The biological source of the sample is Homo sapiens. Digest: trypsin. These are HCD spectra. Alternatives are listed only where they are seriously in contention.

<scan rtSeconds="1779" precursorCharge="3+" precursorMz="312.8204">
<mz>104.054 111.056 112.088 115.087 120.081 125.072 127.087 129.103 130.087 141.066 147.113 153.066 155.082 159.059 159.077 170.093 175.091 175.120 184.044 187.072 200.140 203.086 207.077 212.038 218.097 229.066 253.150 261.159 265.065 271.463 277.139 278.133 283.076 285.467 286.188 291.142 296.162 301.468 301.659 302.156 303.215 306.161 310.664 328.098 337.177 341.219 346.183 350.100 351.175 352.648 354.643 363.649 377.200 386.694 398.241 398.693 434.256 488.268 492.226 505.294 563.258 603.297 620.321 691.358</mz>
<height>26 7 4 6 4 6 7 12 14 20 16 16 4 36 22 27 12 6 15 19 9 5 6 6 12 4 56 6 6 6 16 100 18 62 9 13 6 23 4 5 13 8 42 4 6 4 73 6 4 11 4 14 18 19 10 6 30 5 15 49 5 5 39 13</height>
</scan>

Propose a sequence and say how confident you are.
NMADAMRK (prob. 0.99)

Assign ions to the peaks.
346.183 = y6(2+), 253.150 = y4(2+), 505.294 = y4, 310.664 = y5(2+), 620.321 = y5, 434.256 = y3, 104.054 = imm M, 147.113 = y1, 130.087 = y1-17, 691.358 = y6, 303.215 = y2, 218.097 = a2, 129.103 = y1-18, 286.188 = y2-17, 337.177 = y6-18(2+), 603.297 = y5-17, 488.268 = y4-17, 229.066 = b2-17, 112.088 = imm R-17, 301.659 = y5-18(2+)

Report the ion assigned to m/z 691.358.
m/z 691.358 is labelled y6, which refers to the last 6 residues (ADAMRK), charge 1+.

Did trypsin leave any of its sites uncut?
The peptide has 1, after R7.

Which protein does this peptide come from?
ATP-citrate synthase (ACLY, P53396), residues 555 to 562.